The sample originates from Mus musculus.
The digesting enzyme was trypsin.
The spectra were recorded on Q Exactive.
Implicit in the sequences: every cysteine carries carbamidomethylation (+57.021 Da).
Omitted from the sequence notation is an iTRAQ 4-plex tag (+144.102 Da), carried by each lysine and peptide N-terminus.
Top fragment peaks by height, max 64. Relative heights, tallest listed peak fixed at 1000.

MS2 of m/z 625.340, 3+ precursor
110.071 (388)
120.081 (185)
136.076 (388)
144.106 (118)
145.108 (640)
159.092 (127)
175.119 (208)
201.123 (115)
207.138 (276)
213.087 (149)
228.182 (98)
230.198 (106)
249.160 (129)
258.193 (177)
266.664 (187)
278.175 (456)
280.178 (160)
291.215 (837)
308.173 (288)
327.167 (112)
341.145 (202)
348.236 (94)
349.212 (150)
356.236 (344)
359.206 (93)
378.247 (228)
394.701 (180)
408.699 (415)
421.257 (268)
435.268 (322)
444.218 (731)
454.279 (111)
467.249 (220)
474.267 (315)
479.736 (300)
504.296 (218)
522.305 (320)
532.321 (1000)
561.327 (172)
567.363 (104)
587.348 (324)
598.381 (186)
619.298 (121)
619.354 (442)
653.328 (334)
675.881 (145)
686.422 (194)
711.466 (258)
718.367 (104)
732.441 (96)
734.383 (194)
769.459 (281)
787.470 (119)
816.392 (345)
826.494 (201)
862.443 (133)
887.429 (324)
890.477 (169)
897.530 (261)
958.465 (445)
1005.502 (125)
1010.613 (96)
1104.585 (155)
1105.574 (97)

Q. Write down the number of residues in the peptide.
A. Peptide length = 15 residues.

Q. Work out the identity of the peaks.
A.
291.215 → y1
378.247 → y2
435.268 → y3
532.321 → y4
266.664 → y4^2+
619.354 → y5
732.441 → y6
467.249 → b3
653.328 → b4
327.167 → b4^2+
816.392 → b5
408.699 → b5^2+
887.429 → b6
444.218 → b6^2+
958.465 → b7
479.736 → b7^2+
201.123 → LS internal
110.071 → imm H
136.076 → imm Y
159.092 → imm W
145.108 → whole tag

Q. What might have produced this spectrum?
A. HNAWYAALALSPGSK
Probability correct: 90%
Also possible: none close

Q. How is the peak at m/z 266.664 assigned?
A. At m/z 266.664: y4^2+, corresponding to the last 4 residues (PGSK), charge 2+.